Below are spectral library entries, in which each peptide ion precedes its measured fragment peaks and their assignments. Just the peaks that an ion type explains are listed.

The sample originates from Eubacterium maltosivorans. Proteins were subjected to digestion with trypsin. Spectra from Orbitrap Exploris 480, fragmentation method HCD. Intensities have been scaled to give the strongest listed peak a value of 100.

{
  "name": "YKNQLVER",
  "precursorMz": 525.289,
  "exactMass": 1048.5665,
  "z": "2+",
  "mz": [758.412, 741.392, 644.371, 516.316, 443.753, 435.249, 292.166, 136.076],
  "intensity": [100, 13, 16, 18, 16, 15, 17, 15],
  "assignment": ["y6", "y6-NH3", "y5", "y4", "y7²⁺", "y7-NH3²⁺", "b2", "Y immonium"]
}
Confidence in the match: 99%